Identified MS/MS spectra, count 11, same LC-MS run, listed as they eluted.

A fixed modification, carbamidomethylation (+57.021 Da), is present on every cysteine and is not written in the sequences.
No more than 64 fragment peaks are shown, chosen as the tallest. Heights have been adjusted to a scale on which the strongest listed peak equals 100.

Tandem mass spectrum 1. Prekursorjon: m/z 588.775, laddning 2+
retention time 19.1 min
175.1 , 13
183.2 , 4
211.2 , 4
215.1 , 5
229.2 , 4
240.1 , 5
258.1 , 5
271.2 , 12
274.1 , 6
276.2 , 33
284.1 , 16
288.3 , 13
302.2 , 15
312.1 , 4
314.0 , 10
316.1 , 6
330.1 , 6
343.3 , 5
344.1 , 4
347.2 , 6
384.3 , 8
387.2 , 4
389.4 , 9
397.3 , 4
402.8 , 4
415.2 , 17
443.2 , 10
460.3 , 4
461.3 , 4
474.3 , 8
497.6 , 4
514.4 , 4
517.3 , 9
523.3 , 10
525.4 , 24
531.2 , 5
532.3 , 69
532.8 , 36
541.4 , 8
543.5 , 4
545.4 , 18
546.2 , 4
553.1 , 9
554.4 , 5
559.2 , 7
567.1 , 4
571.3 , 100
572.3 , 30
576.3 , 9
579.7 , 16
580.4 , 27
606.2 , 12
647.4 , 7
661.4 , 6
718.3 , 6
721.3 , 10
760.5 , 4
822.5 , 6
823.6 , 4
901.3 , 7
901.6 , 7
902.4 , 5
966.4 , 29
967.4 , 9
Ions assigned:
y1 +R 175.1
y2 +T 276.2
y5 +SNE 606.2
y6 +D 721.3
y7 +T 822.5
y9 +GS 966.4
y10^2+ +P 532.3
b2 +LP 211.2
b6 571.3
b9 +SNE 901.3
y2-H2O 258.1
y3-H2O 387.2
y10-H2O^2+ 523.3
a2 183.2
a3 240.1
precursor-H2O^2+ 579.7
b6 isotope 572.3
y7 isotope 823.6
y9 isotope 967.4
Peptide call: LPGSTDSNETR
Confidence: 99%
Runners-up: none in contention
Bonds covered: 7 of 10
Stretches of unproven order: G3-S4, S7-E9

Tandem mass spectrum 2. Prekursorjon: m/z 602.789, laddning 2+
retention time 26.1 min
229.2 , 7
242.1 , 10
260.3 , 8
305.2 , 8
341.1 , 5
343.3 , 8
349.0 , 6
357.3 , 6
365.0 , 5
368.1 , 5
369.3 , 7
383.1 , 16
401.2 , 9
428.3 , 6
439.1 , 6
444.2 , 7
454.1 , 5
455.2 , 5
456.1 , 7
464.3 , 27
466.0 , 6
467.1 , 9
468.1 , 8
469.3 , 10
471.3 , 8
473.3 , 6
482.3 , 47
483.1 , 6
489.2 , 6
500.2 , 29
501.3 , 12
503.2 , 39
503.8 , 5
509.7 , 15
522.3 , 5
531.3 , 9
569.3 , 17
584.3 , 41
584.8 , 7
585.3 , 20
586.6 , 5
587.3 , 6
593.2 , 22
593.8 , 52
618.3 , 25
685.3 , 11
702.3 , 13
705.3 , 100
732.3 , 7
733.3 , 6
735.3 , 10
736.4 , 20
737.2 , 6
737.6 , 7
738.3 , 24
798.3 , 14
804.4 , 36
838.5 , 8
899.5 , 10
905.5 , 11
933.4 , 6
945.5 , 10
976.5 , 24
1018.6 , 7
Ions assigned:
y5 503.2
y6 +D 618.3
y7 +S 705.3
y8 +V 804.4
y9 +T 905.5
y10 +A 976.5
b2 +EV 229.2
b4 +AT 401.2
b5 +V 500.2
b6 +S 587.3
b7 +D 702.3
b4-H2O 383.1
b5-H2O 482.3
b6-H2O 569.3
a10 945.5
precursor-H2O^2+ 593.8
b5-H2O isotope 483.1
b5 isotope 501.3
Peptide call: EVATVSDPSSGR
Confidence: 99%
Runners-up: none in contention
Bonds covered: 6 of 11
Stretches of unproven order: E1-V2, P8-R12

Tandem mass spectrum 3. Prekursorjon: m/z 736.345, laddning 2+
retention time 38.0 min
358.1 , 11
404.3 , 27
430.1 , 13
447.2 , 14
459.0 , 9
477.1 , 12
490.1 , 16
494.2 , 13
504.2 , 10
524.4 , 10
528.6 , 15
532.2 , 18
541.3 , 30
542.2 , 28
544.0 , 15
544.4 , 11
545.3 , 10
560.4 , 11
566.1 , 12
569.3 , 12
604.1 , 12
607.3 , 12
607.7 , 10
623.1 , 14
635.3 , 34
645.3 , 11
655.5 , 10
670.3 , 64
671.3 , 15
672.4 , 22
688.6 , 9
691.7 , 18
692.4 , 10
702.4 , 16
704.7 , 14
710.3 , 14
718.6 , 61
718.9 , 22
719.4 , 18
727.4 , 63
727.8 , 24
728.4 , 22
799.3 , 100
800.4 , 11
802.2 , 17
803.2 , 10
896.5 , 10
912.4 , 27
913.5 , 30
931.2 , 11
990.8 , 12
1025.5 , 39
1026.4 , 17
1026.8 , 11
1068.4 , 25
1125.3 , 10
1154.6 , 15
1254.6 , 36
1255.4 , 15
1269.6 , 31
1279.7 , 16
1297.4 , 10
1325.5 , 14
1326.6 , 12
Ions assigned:
y4 404.3
y5 +H 541.3
y6 +E 670.3
y7 +E 799.3
y8 +L 912.4
y9 +L 1025.5
y10 +E 1154.6
y11 +D 1269.6
y11^2+ 635.3
b4 447.2
b5 +L 560.4
b9 1068.4
b11 +GE 1254.6
b12 +A 1325.5
b8-H2O 913.5
a5 532.2
precursor-H2O^2+ 727.4
y6 isotope 671.3
y7 isotope 800.4
y9 isotope 1026.4
b12 isotope 1326.6
Peptide call: TTDELLEEHGEAK
Confidence: 99%
Runners-up: none in contention
Bonds covered: 10 of 12
Stretches of unproven order: G10-E11

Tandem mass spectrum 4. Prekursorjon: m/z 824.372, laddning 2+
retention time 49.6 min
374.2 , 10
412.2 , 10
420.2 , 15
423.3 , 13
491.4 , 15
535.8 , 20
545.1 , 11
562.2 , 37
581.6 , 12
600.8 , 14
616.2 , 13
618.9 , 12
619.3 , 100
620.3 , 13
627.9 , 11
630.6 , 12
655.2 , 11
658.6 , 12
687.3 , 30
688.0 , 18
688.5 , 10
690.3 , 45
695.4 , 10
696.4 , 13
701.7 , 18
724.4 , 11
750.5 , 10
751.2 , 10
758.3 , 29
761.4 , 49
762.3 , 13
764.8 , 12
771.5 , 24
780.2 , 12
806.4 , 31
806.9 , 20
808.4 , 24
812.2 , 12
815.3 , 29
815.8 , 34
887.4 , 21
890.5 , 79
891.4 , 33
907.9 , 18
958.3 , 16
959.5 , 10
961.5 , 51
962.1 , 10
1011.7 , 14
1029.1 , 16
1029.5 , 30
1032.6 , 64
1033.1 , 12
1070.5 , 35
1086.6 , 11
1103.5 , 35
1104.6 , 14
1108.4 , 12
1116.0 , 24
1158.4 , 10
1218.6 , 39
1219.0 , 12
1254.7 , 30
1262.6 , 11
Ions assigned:
y4 420.2
y6 +AA 562.2
y7 +G 619.3
y8 +A 690.3
y9 +A 761.4
y10 +E 890.5
y11 +A 961.5
y12 +A 1032.6
y13 +A 1103.5
y17^2+ 724.4
b6 545.1
b7 +A 616.2
b8 +A 687.3
b9 +A 758.3
b10 +E 887.4
b11 +A 958.3
b12 +A 1029.5
b13 or y13-NH3 1086.6
precursor-H2O^2+ 815.3
y7 isotope 620.3
y9 isotope 762.3
y10 isotope 891.4
y13 isotope 1104.6
Peptide call: AEGESAAAAEAAGAADASK
Confidence: 99%
Runners-up: none in contention
Bonds covered: 10 of 18
Stretches of unproven order: A1-E2, G3-A6, D16-K19

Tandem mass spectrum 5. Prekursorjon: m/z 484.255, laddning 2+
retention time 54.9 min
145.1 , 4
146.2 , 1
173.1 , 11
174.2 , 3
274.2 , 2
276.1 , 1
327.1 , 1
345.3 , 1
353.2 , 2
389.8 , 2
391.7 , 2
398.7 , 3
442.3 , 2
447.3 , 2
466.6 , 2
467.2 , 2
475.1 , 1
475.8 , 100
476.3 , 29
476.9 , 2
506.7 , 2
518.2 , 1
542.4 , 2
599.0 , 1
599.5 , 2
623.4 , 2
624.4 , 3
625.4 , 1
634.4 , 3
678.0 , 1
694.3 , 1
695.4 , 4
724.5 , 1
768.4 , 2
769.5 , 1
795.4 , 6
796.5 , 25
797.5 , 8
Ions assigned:
y7 795.4
b2 +TA 173.1
a2 145.1
Peptide call: TATATDIFK
Confidence: 90%
Runners-up: none in contention
Bonds covered: 1 of 8
Stretches of unproven order: T1-A2, T3-K9

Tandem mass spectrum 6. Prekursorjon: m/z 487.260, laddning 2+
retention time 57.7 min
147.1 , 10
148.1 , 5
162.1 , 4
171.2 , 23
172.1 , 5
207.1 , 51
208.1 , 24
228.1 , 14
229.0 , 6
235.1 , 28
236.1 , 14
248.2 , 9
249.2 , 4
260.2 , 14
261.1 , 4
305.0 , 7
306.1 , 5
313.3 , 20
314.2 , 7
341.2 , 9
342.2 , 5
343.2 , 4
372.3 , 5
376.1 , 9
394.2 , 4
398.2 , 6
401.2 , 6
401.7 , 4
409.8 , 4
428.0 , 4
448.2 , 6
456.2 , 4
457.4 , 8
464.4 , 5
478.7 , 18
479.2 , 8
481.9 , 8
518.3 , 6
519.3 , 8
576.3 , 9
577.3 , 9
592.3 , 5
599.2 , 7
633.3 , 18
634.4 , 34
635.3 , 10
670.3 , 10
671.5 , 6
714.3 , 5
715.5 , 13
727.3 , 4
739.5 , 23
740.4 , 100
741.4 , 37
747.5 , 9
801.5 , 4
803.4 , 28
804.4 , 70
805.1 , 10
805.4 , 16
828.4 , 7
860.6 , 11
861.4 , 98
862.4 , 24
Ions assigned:
y1 +K 147.1
y2 +L 260.2
y4 +EE 518.3
y5 +D 633.3
y7 +GL 803.4
y8 +G 860.6
b2 +IG 171.2
b3 +G 228.1
b4 +L 341.2
b5 +D 456.2
b7 +EE 714.3
y3-NH3 372.3
Peptide call: IGGLDEELK
Confidence: 90%
Runners-up: none in contention
Bonds covered: 7 of 8
Stretches of unproven order: none

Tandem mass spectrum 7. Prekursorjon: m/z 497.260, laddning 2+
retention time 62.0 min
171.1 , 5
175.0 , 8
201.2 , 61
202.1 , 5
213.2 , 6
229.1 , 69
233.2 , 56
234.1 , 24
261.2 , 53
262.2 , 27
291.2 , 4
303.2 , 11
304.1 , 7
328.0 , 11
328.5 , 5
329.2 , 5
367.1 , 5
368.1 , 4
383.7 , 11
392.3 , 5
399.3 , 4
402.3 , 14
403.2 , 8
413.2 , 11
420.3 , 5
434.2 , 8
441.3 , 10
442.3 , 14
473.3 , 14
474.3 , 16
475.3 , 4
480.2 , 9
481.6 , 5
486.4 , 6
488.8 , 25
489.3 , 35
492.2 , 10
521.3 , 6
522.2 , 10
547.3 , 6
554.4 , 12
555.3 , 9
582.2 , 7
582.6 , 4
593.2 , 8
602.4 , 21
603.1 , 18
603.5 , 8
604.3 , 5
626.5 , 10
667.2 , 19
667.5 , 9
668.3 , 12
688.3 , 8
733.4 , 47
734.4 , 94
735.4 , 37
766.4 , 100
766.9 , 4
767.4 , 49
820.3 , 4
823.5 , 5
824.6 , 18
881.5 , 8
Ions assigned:
y1 +R 175.0
y2 +Q 303.2
y3 +V 402.3
y4 +A 473.3
y5 +E 602.4
y6 +M 733.4
y6^2+ 367.1
b2 +LF 261.2
b3 +M 392.3
b4 +E 521.3
a2 233.2
Peptide call: LFMEAVQR
Confidence: 99%
Runners-up: none in contention
Bonds covered: 6 of 7
Stretches of unproven order: L1-F2

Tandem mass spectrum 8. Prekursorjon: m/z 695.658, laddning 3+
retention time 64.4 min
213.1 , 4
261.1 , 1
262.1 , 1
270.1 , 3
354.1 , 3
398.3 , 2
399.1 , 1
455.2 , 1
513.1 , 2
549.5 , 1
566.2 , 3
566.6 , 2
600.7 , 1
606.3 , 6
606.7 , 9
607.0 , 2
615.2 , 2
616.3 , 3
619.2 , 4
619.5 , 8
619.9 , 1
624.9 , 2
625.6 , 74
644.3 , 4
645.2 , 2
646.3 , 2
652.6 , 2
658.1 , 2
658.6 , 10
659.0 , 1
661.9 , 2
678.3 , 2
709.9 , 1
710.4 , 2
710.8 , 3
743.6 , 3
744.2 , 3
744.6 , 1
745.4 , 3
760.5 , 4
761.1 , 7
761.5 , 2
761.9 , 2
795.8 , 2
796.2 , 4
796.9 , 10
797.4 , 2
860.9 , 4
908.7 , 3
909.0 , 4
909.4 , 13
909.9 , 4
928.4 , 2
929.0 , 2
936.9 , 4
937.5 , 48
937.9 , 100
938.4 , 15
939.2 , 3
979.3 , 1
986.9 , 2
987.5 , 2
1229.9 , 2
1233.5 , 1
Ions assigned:
y6 644.3
y14^2+ 760.5
y15^2+ +A 795.8
y17^2+ +PQ 908.7
y18^2+ +G 936.9
b2 +IV 213.1
b3 +G 270.1
y6 isotope 645.2
Peptide call: IVGPQATGETCDIVMDHGGK
Confidence: 99%
Runners-up: none in contention
Bonds covered: 5 of 19
Stretches of unproven order: I1-V2, P4-Q5, T7-V14, M15-K20

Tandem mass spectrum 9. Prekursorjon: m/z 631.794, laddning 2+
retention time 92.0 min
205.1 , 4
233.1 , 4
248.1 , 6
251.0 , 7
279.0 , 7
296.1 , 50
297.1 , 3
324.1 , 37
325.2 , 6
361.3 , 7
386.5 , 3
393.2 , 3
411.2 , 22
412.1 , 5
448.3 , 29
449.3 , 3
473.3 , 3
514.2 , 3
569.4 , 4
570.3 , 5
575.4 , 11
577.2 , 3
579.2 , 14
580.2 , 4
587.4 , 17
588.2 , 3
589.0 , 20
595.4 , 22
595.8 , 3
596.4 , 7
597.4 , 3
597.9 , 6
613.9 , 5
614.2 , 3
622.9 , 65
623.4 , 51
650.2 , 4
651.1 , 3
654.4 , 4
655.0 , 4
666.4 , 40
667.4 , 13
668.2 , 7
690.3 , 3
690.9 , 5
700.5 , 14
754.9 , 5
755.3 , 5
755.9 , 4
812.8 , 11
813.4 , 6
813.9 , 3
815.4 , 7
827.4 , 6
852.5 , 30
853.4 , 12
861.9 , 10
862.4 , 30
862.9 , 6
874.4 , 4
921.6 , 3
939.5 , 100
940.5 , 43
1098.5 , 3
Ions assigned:
y2 +TK 248.1
y3 +I 361.3
y4 +S 448.3
y5 +F 595.4
y6 +A 666.4
y7 +W 852.5
y8 +S 939.5
b2 +CY 324.1
b3 +S 411.2
b6 +WAF 815.4
y8-H2O 921.6
b3-H2O 393.2
b4-H2O 579.2
b5-H2O 650.2
b9-H2O 1098.5
a2 296.1
a7 874.4
precursor-H2O^2+ 622.9
b3 isotope 412.1
y4 isotope 449.3
b4-H2O isotope 580.2
y6 isotope 667.4
y7 isotope 853.4
y8 isotope 940.5
Peptide call: CYSWAFSITK
Confidence: 99%
Runners-up: none in contention
Bonds covered: 7 of 9
Stretches of unproven order: C1-Y2, T9-K10

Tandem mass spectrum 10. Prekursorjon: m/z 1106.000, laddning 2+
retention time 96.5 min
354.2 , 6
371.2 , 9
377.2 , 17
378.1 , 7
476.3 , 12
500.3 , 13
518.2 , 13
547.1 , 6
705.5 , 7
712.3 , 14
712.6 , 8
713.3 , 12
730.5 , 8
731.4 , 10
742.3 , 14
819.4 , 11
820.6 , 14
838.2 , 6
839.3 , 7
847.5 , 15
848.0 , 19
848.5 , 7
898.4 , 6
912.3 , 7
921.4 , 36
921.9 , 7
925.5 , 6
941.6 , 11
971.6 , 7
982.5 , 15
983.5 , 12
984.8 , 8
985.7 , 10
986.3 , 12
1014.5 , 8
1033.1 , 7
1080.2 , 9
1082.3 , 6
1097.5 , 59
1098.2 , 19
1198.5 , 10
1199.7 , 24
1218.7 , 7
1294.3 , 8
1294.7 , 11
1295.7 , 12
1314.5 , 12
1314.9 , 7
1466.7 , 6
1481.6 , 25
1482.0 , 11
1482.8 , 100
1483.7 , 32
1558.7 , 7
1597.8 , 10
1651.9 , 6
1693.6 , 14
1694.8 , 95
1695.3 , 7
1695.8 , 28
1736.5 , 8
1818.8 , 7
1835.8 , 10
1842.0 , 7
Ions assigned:
y3 +MAR 377.2
y4 +V 476.3
y7 +SAA 705.5
y8 +N 819.4
y9 +Y 982.5
y10 +D 1097.5
y11 +T 1198.5
y14 +PAD 1481.6
y16 +PD 1693.6
y16^2+ 847.5
y18^2+ +EF 985.7
b3 +QLE 371.2
b4 +F 518.2
b6 +PD 730.5
b8 +PA 898.4
y19-H2O^2+ 1033.1
b3-NH3 354.2
b4-H2O 500.3
b6-H2O 712.3
Peptide call: QLEFPDPADTDYNSAAVMAR
Confidence: 99%
Runners-up: none in contention
Bonds covered: 12 of 19
Stretches of unproven order: Q1-L2, P5-D6, P7-A8, S14-A16, M18-R20

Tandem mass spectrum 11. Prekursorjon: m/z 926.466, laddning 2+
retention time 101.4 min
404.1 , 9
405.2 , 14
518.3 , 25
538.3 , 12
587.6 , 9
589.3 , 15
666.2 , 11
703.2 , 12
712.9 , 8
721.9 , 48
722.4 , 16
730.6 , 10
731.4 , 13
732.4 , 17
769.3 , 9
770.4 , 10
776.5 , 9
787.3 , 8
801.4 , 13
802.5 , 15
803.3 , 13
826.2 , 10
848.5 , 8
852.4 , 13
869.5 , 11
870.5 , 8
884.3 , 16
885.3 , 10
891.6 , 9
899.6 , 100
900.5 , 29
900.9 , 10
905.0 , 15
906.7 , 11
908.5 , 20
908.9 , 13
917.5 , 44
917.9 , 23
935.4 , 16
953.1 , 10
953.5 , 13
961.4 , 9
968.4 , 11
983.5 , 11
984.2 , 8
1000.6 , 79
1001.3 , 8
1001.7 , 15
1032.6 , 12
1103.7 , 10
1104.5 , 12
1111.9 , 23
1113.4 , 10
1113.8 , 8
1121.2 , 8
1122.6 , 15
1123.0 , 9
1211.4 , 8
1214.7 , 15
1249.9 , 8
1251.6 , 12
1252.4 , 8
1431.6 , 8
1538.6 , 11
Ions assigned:
y5 587.6
y7 +SQ 802.5
y8 +P 899.6
y9 +T 1000.6
y10 +L 1113.8
y11 +T 1214.7
y13^2+ +PM 721.9
b7 852.4
b8 +T 953.5
b8-H2O 935.4
b9-H2O 1032.6
precursor-H2O^2+ 917.5
y8 isotope 900.5
Peptide call: YDMPMTLTPSQSIVLR
Confidence: 99%
Runners-up: none in contention
Bonds covered: 7 of 15
Stretches of unproven order: Y1-M3, P4-M5, S10-Q11, S12-R16

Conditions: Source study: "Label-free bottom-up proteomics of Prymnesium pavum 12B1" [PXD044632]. This sample is of Prymnesium parvum origin. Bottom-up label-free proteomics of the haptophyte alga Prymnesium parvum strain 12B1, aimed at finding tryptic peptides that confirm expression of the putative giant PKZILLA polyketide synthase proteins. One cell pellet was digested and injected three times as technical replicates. Protease used: trypsin. Data were collected with CID fragmentation on Orbitrap Fusion. Low-resolution MS/MS; allow 0.5 m/z on fragment masses.